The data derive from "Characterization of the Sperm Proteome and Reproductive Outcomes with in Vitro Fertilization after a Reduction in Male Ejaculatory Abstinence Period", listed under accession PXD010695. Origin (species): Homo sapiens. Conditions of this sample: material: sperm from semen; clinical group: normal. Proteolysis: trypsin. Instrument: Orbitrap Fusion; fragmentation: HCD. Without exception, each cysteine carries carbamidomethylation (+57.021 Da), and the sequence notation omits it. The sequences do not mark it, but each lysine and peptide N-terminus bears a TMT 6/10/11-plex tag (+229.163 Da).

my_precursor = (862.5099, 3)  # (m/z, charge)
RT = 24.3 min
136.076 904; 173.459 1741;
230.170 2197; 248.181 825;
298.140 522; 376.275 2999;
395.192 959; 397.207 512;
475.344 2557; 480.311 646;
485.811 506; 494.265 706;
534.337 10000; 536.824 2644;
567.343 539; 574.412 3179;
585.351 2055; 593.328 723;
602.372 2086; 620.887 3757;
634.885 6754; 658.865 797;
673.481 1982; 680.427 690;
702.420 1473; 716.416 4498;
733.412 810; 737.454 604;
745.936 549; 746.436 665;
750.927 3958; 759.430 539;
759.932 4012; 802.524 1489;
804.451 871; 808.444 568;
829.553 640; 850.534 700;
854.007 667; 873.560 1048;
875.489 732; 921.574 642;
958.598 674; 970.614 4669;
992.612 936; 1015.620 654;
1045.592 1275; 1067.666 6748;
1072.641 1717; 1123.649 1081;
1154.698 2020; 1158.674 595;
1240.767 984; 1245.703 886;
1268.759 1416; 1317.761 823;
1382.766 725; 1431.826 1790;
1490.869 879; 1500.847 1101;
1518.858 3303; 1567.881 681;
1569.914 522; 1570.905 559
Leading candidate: KLEEGGPVYSPPAEVVVK
How sure: 99%
Modified residues: only the fixed ones | Calculated mass: 2584.5085 Da | Precursor mass error: -0.2 ppm | Explained intensity: 76% | Backbone bonds with an ion: 15 of 17 | Protein match: Mitochondrial proton/calcium exchanger protein (LETM1, O95202)
Annotation:
376.275 y1
475.344 y2
574.412 y3
673.481 y4
802.524 y5
873.560 y6
970.614 y7
485.811 y7++
1067.666 y8
534.337 y8++
1154.698 y9
1317.761 y10
1570.905 y13
829.553 b3
958.598 b4
1015.620 b5
1072.641 b6
536.824 b6++
585.351 b7++
1268.759 b8
634.885 b8++
1431.826 b9
716.416 b9++
1518.858 b10
759.932 b10++
1500.847 b10-H2O
750.927 b10-H2O++
1240.767 a8
1490.869 a10
298.140 internal PAE
395.192 internal PPAE
397.207 internal PAEV
494.265 internal PPAEV
593.328 internal PPAEVV
136.076 imm Y
230.170 whole tag